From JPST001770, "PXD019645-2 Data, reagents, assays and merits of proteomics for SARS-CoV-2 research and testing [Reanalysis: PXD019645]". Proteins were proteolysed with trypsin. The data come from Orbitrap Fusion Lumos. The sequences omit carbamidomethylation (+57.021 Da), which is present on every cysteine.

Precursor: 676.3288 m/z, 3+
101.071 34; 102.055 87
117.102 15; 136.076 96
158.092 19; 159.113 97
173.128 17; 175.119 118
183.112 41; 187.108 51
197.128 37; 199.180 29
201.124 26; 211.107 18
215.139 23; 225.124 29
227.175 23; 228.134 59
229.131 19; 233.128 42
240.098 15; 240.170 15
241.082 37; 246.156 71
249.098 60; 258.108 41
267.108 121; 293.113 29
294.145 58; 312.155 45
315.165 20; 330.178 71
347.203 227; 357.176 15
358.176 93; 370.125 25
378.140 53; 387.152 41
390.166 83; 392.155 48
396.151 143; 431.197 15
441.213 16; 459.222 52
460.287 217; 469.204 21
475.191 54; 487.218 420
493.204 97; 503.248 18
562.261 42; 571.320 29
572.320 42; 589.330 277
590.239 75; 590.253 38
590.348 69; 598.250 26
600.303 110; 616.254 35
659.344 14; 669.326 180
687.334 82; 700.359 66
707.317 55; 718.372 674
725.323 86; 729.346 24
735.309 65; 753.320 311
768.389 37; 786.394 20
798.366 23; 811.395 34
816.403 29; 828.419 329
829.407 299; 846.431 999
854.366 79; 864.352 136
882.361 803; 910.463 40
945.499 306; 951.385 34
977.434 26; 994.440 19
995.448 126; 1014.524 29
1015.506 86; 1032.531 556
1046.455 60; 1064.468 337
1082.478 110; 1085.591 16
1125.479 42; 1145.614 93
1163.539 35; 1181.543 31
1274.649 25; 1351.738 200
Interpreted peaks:
175.119: y(1) +R
246.156: y(2) +A
347.203: y(3) +T
460.287: y(4) +I
589.330: y(5) +E
718.372: y(6) +E
846.431: y(7) +Q
945.499: y(8) +V
1032.531: y(9) +S
1145.614: y(10) +I
1274.649: y(11) +E
267.108: b(2) +EH
396.151: b(3) +E
493.204: b(4) +P
590.253: b(5) +P
753.320: b(6) +Y
882.361: b(7) +E
995.448: b(8) +I
1082.478: b(9) +S
1181.543: b(10) +V
158.092: y(1)-NH3
229.131: y(2)-NH3
330.178: y(3)-NH3
571.320: y(5)-H2O
700.359: y(6)-H2O
828.419: y(7)-H2O
829.407: y(7)-NH3
1014.524: y(9)-H2O
1015.506: y(9)-NH3
249.098: b(2)-H2O
378.140: b(3)-H2O
475.191: b(4)-H2O
735.309: b(6)-H2O
864.352: b(7)-H2O
977.434: b(8)-H2O
1064.468: b(9)-H2O
1163.539: b(10)-H2O
102.055: a(1)
562.261: a(5)
725.323: a(6)
854.366: a(7)
159.113: int SV-CO
173.128: int IS-CO
183.112: int IS-H2O
187.108: int SV
197.128: int IT-H2O
201.124: int IS
215.139: int IT
228.134: int VQ
240.098: int QE-H2O
258.108: int QE
293.113: int YE
315.165: int SVQ
357.176: int VQE
358.176: int PPY
387.152: int QEE
390.166: int PYE
487.218: int EPPY
503.248: int PYEI
600.303: int PPYEI
687.334: int PPYEIS
101.071: immonium Q
136.076: immonium Y
Peptide: EHEPPYEISVQEEITAR [99%]
Modified residues: none; Molecular formula: C88H135N23O32; Calculated mass: 2025.9643 Da; Mass error: +0.1 ppm; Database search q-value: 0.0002; Observed mass: 2025.965 Da; Order taken from the database: E1-H2